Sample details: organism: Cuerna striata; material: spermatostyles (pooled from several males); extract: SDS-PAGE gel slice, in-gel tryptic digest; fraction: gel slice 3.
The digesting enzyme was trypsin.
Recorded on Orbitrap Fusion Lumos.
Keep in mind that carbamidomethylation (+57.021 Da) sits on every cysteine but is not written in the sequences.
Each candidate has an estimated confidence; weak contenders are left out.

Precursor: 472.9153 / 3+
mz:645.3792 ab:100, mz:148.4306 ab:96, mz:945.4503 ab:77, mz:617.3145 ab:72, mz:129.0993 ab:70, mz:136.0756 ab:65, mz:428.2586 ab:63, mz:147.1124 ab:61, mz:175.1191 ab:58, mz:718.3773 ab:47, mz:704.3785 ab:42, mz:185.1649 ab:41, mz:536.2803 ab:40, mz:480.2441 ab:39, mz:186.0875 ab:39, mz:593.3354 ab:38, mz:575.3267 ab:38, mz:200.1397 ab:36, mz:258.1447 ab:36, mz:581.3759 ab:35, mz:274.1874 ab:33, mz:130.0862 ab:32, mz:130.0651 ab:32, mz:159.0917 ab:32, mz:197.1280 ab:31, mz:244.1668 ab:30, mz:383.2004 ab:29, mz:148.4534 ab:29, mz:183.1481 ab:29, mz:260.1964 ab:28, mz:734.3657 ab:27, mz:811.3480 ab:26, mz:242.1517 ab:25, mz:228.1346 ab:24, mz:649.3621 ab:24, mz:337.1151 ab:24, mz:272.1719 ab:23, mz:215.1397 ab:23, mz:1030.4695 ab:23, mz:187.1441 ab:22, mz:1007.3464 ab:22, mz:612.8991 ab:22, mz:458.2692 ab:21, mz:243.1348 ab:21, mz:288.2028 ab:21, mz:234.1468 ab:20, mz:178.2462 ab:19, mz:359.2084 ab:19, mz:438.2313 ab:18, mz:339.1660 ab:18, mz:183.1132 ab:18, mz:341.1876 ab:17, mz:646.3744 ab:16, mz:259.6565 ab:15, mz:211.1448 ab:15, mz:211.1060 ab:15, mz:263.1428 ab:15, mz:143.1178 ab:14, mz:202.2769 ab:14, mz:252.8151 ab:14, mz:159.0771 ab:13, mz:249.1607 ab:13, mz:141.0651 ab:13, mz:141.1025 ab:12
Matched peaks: 175.1191 = y1 +R, 272.1719 = y2 +P, 359.2084 = y3 +S, 458.2692 = y4 +V, 536.2803 = b5, 649.3621 = b6 +I, 480.2441 = b8 2+ +YM(ox), 341.1876 = y3-H2O, 136.0756 = imm. Y
Proposed peptides:
1. HLAVDIYM(ox)VSPR [0.98]
Mods: oxidation on M8
Elemental formula: C63H101N17O18S
Calculated mass: 1415.7231 Da
Matched intensity: 15%
Bonds covered: 6 of 11
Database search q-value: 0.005
Protein match: Large ribosomal subunit protein uL6 (g.2060, A0A1B6G3Q1)
Location: 40-51
Neutral mass: 1415.724 Da
Residues the ladder does not order: H1-D5, Y7-M8